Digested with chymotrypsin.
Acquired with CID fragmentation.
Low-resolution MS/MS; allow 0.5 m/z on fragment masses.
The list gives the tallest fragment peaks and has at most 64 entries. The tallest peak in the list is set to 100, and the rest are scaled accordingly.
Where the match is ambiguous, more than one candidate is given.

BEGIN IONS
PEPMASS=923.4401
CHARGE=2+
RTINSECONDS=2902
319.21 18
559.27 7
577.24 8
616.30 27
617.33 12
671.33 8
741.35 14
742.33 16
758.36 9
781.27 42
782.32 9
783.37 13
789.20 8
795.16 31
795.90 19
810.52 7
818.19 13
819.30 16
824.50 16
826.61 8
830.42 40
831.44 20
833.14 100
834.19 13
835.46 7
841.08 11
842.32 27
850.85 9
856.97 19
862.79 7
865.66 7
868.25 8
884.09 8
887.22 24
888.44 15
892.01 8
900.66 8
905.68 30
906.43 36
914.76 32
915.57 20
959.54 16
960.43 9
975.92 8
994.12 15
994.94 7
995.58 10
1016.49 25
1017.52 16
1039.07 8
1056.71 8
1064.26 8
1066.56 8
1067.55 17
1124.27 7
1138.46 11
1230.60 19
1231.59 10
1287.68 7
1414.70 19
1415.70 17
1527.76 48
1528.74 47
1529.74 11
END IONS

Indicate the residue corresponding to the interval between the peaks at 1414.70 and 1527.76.
Subtraction gives 113.06, which matches the residue mass of leucine or isoleucine (L/I) (113.08).

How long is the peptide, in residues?
It has 17 residues.

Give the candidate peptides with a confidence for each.
RVSASDVDEGNNGLIHY (99%)

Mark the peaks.
b16^2 (833.14); b15 (1527.76); b15 13C (1528.74); y7 or b8 (830.42); parent-H2O^2 (914.76); b6 (616.30); y9 or b10 (1016.49); b14 (1414.70); y15^2 (795.90); y11 (1230.60); y2 (319.21); b14 13C (1415.70); b9 (959.54); b6 13C (617.33); y11 13C (1231.59); b9 13C (960.43)

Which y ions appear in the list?
y2, y11 and y15.

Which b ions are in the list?
b6, b9, b14, b15 and b16.

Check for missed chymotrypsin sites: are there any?
1; cleavage was missed after L14.

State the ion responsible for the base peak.
Identity of m/z 833.14: b16^2 - the first 16 residues (RVSASDVDEGNNGLIH), charge 2+.